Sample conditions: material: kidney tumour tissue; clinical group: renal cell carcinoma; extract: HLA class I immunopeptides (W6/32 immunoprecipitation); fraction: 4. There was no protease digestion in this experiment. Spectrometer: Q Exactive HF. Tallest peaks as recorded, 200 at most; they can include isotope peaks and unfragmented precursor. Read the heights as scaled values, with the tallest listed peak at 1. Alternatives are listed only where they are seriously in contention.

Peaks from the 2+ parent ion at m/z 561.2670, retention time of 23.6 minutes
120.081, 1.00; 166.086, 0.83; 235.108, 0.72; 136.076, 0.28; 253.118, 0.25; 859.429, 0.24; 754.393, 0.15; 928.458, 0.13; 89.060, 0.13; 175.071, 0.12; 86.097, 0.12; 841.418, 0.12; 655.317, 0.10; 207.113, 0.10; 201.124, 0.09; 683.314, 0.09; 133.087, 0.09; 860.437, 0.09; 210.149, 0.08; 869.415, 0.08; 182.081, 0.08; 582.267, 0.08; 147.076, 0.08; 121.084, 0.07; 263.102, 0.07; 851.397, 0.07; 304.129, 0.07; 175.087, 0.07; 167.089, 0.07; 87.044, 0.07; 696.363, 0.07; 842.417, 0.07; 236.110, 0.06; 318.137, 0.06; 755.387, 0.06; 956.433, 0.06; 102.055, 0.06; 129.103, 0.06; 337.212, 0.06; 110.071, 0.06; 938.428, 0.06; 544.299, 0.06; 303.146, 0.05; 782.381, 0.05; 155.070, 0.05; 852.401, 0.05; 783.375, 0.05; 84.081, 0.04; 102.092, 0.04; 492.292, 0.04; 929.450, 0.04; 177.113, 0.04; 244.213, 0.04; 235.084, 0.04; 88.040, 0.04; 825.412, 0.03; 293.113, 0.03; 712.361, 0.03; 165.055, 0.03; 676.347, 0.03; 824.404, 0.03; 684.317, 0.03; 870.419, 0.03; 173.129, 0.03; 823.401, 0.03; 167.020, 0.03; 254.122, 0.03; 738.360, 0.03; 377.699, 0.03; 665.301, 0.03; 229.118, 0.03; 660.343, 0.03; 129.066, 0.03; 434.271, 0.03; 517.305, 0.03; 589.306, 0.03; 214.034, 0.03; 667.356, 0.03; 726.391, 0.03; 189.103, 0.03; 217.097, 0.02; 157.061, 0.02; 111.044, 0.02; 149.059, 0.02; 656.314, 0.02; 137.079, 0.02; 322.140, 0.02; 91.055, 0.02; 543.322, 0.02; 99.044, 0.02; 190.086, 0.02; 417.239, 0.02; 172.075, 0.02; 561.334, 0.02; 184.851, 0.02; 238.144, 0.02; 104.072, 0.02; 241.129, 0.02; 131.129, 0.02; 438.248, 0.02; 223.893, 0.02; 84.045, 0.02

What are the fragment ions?
166.086 y1, 253.118 y2, 696.363 y6, 859.429 y7, 263.102 b2, 582.267 b4, 683.314 b5, 782.381 b6, 869.415 b7, 322.140 y3-H2O, 841.418 y7-H2O, 665.301 b5-H2O, 851.397 b7-H2O, 938.428 b8-H2O, 88.040 a1, 235.108 a2, 655.317 a5, 147.076 internal SS-CO, 157.061 internal SS-H2O, 173.129 internal TV-CO, 175.071 internal SS, 201.124 internal TV, 120.081 Imm-F, 136.076 Imm-Y, 121.084 Imm-F iso1, 137.079 Imm-Y iso1, 167.089 y1 iso1, 236.110 a2 iso1, 254.122 y2 iso1, 684.317 b5 iso1, 842.417 y7-H2O iso1, 852.401 b7-H2O iso1, 860.437 y7 iso1, 870.419 b7 iso1

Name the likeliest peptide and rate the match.
#1 DFYRTVSSF 99%

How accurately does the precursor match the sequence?
The mass error is +0.5 ppm, as the calculated m/z is 561.2667.

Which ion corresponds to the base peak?
Assignment for m/z 120.081: Imm-F, i.e. the immonium ion of phenylalanine.